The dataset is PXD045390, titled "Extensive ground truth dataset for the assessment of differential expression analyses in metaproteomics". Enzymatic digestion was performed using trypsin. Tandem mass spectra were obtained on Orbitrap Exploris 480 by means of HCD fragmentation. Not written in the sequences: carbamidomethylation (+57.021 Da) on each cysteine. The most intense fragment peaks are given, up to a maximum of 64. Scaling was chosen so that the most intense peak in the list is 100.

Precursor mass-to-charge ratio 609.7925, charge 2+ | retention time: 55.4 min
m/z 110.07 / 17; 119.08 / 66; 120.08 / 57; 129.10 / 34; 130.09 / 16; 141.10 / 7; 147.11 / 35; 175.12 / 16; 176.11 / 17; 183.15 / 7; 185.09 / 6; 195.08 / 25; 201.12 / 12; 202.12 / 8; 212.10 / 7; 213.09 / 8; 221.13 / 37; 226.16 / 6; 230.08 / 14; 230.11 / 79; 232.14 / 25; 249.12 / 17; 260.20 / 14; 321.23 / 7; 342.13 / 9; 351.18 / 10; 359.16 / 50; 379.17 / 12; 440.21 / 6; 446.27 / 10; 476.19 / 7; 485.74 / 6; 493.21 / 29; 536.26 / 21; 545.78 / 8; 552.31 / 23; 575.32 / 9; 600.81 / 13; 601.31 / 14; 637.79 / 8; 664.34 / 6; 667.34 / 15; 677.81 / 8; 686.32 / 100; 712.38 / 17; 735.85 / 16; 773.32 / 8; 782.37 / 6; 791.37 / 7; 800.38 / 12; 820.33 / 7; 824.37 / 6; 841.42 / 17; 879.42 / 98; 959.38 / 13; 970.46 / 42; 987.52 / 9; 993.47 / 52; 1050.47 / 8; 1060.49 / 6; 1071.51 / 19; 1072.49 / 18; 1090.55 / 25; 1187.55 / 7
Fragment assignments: 110.07 [immonium H] | 120.08 [immonium F] | 129.10 [y1-H2O] | 130.09 [y1-NH3] | 147.11 [y1] | 221.13 [a2] | 249.12 [b2] | 260.20 [y2] | 446.27 [y3] | 485.74 [y7++] | 536.26 [y8++] | 575.32 [y4] | 712.38 [y5] | 773.32 [b6] | 841.42 [y6] | 959.38 [b7] | 970.46 [y7] | 1071.51 [y8]
Rank 1: FTEEHEWLK
ID confidence: near certain, 99%
Modified residues: none | Monoisotopic mass: 1217.5717 Da | Mass error: -1.0 ppm | Intensity explained: 30% | Cleavages seen: 8 of 8 | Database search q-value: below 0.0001 | Protein match: Glycine cleavage system H protein (gcvH, A0A4R0BR04) | Protein positions: 4-12 | Precursor neutral mass: 1217.570 Da
Likely also present: TQEVPSGHNPDDYITR (3+, m/z 610.29): 175.12 [y1] | 230.11 [b2] | 359.16 [b3] | 552.31 [y4] | 667.34 [y5] | 782.37 [y6] | 879.42 [y7] | 1187.55 [y10]